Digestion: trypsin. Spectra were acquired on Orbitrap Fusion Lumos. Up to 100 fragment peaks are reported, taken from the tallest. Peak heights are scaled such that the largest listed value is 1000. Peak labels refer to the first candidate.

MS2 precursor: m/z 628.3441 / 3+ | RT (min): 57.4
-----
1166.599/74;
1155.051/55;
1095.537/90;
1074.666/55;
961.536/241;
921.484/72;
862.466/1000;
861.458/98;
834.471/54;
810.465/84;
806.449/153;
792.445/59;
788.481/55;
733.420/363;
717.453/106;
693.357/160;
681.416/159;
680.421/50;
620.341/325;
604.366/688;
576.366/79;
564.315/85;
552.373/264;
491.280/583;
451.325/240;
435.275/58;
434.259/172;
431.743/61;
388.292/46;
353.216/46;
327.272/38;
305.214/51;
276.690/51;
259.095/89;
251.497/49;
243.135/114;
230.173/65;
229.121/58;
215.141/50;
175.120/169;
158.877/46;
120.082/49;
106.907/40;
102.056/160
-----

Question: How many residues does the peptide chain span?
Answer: 14 residues in total.

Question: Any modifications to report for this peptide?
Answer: Yes, the following: a TMTpro tag on the N-terminus.

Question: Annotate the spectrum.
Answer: 102.056 = E immonium; 120.082 = F immonium; 175.120 = y_1; 305.214 = cleaved tag; 435.275 = y_3; 491.280 = b_2; 564.315 = y_4; 576.366 = a_3; 604.366 = b_3; 693.357 = y_5; 717.453 = b_4; 788.481 = b_5; 806.449 = y_6; 921.484 = y_7; 1095.537 = y_9

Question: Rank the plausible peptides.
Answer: (+304.21)-ADIIASSDIEEFLR (99%)
Likely also present: (+304.21)-EWLEVLEETK(+304.21) [z=3] - 451.325 = y_1; 552.373 = y_2; 620.341 = b_2; 681.416 = y_3; 733.420 = b_3; 862.466 = b_4; 961.536 = b_5